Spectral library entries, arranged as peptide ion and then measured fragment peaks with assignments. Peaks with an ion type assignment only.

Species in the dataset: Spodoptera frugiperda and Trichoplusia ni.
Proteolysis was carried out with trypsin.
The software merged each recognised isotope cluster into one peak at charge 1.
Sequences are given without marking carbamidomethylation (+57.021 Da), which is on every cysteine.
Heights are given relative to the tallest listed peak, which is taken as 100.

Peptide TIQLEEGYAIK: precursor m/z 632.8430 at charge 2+
129.102 / 5 <y1-18>
130.086 / 6 <y1-17>
136.076 / 5 <immonium Y>
147.113 / 12 <y1>
187.144 / 100 <a2>
197.128 / 10 <b2-18>
214.155 / 6 <internal IQ-28>
215.139 / 16 <b2>
225.123 / 4 <internal LE-18>
241.082 / 2 <internal EE-18>
242.150 / 6 <internal IQ>
243.133 / 2 <internal LE>
259.092 / 3 <internal EE>
260.197 / 7 <y2>
292.129 / 5 <internal GYA>
298.103 / 2 <internal EEG-18>
316.114 / 3 <internal EEG>
331.233 / 10 <y3>
332.124 / 2 <internal EGY-18>
343.197 / 7 <b3>
350.134 / 2 <internal EGY>
371.192 / 2 <internal QLE>
405.212 / 1 <internal GYAI>
421.171 / 3 <internal EGYA>
494.297 / 3 <y4>
551.318 / 11 <y5>
662.349 / 1 <y6-18>
680.360 / 9 <y6>
809.403 / 12 <y7>
922.486 / 11 <y8>
1032.535 / 15 <y9-18>
1033.521 / 9 <y9-17>
1050.545 / 7 <y9>
Match confidence: 0.99

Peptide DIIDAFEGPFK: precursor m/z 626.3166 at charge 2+
120.081 / 10 <immonium F>
127.087 / 2 <internal GP-28>
129.102 / 5 <y1-18>
130.086 / 3 <y1-17>
147.113 / 6 <y1>
155.082 / 4 <internal GP>
187.071 / 1 <internal DA>
191.118 / 1 <internal AF-28>
201.123 / 100 <a2>
217.134 / 3 <internal PF-28>
219.113 / 1 <internal AF>
229.118 / 32 <b2>
245.129 / 3 <internal PF>
277.118 / 1 <internal FE>
294.181 / 3 <y2>
300.156 / 3 <internal IDA>
302.149 / 3 <internal GPF>
334.139 / 3 <internal DAF>
342.203 / 1 <b3>
373.224 / 2 <y3-18>
391.234 / 15 <y3>
430.246 / 2 <y4-18>
448.256 / 32 <y4>
457.231 / 1 <b4>
559.288 / 4 <y5-18>
577.299 / 10 <y5>
724.367 / 10 <y6>
795.403 / 17 <y7>
892.418 / 1 <y8-18>
893.405 / 1 <y8-17>
910.430 / 29 <y8>
1023.515 / 17 <y9>
Match confidence: 0.99